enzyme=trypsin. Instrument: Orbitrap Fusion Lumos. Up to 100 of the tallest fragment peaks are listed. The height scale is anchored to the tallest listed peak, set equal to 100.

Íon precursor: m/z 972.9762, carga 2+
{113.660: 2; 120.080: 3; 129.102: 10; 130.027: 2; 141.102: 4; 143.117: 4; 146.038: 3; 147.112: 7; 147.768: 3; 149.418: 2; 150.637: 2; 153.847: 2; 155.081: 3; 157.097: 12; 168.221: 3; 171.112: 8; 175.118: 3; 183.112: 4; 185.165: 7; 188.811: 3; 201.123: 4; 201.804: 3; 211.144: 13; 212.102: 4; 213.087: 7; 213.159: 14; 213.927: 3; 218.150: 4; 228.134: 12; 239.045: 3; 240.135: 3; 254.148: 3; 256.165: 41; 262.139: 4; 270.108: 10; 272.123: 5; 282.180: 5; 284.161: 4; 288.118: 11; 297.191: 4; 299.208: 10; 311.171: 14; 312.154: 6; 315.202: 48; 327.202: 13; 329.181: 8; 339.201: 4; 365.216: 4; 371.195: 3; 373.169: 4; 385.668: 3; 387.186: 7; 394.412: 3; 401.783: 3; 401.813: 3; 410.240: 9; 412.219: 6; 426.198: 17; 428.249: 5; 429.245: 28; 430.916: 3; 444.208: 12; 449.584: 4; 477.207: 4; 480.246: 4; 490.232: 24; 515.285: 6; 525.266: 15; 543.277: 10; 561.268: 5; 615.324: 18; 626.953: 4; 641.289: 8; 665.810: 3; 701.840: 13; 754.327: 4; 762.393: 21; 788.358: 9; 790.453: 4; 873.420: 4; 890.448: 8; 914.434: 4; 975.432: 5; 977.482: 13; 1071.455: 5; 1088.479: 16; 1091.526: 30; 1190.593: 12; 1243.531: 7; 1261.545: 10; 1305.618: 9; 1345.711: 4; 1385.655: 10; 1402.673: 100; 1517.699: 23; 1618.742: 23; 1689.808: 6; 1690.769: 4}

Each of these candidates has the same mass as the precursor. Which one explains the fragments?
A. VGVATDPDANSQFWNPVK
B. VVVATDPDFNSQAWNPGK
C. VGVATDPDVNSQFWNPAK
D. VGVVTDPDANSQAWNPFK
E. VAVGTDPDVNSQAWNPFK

VGVATDPDVNSQFWNPAK, labeled C. Counting the matched b and y ions gives 13 for A, 1 for B, 20 for C, 8 for D and 15 for E.

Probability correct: 0.99
Explained peaks:
mz,ion
147.112,y1
218.150,y2
315.202,y3
429.245,y4
615.324,y5
762.393,y6
890.448,y7
977.482,y8
1091.526,y9
1190.593,y10
1305.618,y11
1402.673,y12
701.840,y12++
1517.699,y13
1618.742,y14
157.097,b2
256.165,b3
327.202,b4
428.249,b5
543.277,b6
201.123,y2-NH3
297.191,y3-H2O
412.219,y4-NH3
873.420,y7-NH3
1385.655,y12-NH3
914.434,y17-H2O++
410.240,b5-H2O
525.266,b6-H2O
129.102,a2
299.208,a4
515.285,a6
143.117,int(VA-CO)
171.112,int(VA)
212.102,int(NP)
213.087,int(DP)
228.134,int(GVA)
270.108,int(ATD-H2O)
288.118,int(ATD)
312.154,int(PDV)
329.181,int(GVAT)
387.186,int(VATD)
426.198,int(PDVN)
477.207,int(NSQF)
641.289,int(PDVNSQ)
120.080,imm F